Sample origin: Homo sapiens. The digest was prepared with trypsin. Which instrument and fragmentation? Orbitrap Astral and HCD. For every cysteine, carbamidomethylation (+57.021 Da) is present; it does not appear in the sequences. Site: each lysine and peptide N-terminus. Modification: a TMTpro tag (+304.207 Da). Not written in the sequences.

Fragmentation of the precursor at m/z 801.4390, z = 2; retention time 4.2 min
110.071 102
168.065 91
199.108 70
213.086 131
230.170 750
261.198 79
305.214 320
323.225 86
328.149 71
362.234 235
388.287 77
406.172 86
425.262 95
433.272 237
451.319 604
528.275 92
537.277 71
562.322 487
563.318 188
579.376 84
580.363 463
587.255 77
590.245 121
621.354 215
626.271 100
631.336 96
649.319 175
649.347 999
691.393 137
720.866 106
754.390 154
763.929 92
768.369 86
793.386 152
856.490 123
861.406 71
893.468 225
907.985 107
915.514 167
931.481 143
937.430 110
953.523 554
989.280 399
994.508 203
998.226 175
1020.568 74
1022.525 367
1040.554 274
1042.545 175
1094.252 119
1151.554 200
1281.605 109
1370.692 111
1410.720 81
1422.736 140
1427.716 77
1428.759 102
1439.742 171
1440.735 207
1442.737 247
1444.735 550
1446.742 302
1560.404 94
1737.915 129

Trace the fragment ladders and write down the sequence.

The neutral mass is 1600.863 Da for the 2+ precursor at m/z 801.4390.

y series, read from the C-terminus, starting from water plus a proton (19.018):
y1 451.319: +432.301 = K(+304.21)
y2 580.363: +129.044 = E
y? 953.523: +373.160 = a gap, left open
y? 1040.554: +87.031 = S
From the final y ion to the whole peptide (MH+): 561.32 = possibly A + W, or E + Q, after taking off the terminal +304.21

b ions, from the N-terminus, starting at a proton (1.007):
b1 362.234: +361.227 = G with the terminal +304.21
b2 433.272: +71.038 = A
b3 562.322: +129.050 = E
b4 649.347: +87.025 = S
b6 893.468: +244.121 = possibly F + P, or L/I + M
b7 1022.525: +129.057 = E
b8 1151.554: +129.029 = E
Mass difference, last b ion to MH+ minus H2O: 432.31 = K(+304.21)

Together the steps give GAES(244.121 Da)EEK, with each open stretch written as its mass.

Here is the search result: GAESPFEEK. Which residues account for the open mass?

The gap of 244.121 is PF, calculated 244.121.
Calculated mass 1600.859 Da; observed 1600.863 Da.

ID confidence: 0.99
Marked peaks: b4 (649.35), y1 (451.32), y5 (953.52), b3 (562.32), y2 (580.36), b7 (1022.53), cleaved tag (305.21), y6 (1040.55), b2 (433.27), b1 (362.23), b6 (893.47), a4 (621.35), b8 (1151.55), y3-H2O (691.39), b4-H2O (631.34)